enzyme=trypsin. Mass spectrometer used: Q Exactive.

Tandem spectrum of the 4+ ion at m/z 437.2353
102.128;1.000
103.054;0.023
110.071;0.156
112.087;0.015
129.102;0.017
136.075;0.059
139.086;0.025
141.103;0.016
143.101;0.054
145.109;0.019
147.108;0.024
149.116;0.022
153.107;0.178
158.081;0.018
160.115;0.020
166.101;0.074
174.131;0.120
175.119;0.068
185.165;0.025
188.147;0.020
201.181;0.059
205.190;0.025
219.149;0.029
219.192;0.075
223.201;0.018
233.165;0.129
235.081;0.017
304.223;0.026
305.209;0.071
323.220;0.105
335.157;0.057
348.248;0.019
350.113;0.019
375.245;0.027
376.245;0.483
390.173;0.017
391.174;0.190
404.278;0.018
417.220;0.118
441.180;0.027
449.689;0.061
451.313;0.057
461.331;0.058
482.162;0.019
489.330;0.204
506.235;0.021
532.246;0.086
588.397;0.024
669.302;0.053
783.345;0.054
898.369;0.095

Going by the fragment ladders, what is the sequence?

The uncharged mass of the precursor at m/z 437.2353 (4+) is 1744.912 Da.

y ladder, starting at 19.018 for water plus a proton, read from the C-terminus:
y1 175.119: +156.101 = R
y3 417.220: +242.101 = tentatively N + Q, order unknown
y4 532.246: +115.026 = D
y5 669.302: +137.056 = H
y6 783.345: +114.043 = N
y7 898.369: +115.024 = D
Mass difference, last y ion to MH+: 847.55 = unidentified residues

b ions in order from the N-terminus, measured from a proton (1.007):
b1 376.245: +375.238 = A with the terminal +304.21
b2 489.330: +113.085 = L/I
b3 588.397: +99.067 = V

Across the two ladders, b 588.397 to the complement of y 898.369: 260.16 = tentatively F + L/I, order unknown

Partial sequence: (+304.21)-ALV[260.16 Da]DNHD[242.101 Da]R. Read L as L or I.

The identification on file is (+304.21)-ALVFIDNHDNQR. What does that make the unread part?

260.16 = FI (calculated 260.152)
242.101 = NQ (calculated 242.102)
Peptide mass: 1744.916 Da (calculated).

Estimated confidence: 0.99
Fragment assignments: 376.245 is b1+; 489.330 is b2+; 110.071 is Imm-H; 417.220 is y3+; 898.369 is y7+; 532.246 is y4+; 305.209 is whole tag; 175.119 is y1+; 449.689 is y7++; 461.331 is a2+; 335.157 is y5++; 783.345 is y6+; 669.302 is y5+; 441.180 is y7-NH3++; 588.397 is b3+; 506.235 is y8++; 348.248 is a1+; 482.162 is internal DNHD; 112.087 is Imm-R-NH3